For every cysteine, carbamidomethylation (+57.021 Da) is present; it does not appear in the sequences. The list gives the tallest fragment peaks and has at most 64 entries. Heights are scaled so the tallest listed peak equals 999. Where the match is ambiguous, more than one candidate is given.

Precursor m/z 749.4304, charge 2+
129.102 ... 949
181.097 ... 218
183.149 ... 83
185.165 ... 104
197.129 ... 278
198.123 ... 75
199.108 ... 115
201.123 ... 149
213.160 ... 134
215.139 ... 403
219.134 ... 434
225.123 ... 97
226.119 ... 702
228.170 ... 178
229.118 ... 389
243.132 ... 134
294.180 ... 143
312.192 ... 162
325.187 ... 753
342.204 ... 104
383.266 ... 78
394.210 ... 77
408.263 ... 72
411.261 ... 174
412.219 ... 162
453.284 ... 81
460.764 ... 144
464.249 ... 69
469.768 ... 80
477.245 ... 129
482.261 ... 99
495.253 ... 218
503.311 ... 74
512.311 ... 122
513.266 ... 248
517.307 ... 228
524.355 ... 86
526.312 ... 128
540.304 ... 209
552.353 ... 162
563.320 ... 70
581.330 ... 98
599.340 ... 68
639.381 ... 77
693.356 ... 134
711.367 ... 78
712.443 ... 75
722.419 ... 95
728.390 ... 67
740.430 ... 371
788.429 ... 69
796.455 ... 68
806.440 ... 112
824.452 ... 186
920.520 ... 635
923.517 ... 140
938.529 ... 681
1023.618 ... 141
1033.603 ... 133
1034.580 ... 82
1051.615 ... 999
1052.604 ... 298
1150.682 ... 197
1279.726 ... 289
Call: KVPQVSTPTLVEIS [confident, 99%]
Mods: none
Elemental formula: C67H116N16O22
Theoretical neutral mass: 1496.8450 Da
Precursor mass error: +0.8 ppm
Matched intensity: 55%
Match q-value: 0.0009
Precursor neutral mass: 1496.846 Da
Order taken from the database: K1-V2, P3-Q4, P8-T9, I13-S14
Assigned peaks:
219.134 y2
228.170 b2
453.284 b4
552.353 b5
639.381 b6
740.430 b7
938.529 b9
469.768 b9 2+
1051.615 b10
526.312 b10 2+
1150.682 b11
1279.726 b12
201.123 y2-H2O
722.419 b7-H2O
920.520 b9-H2O
460.764 b9-H2O 2+
1033.603 b10-H2O
1034.580 b10-NH3
517.307 b10-H2O 2+
524.355 a5
1023.618 a10
294.180 PTL-H2O internal
312.192 PTL internal
325.187 VPQ internal
342.204 LVE internal
411.261 PTLV internal
412.219 PQVS internal
513.266 PQVST internal
540.304 PTLVE internal

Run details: The digesting enzyme was trypsin. Instrument used: Q Exactive.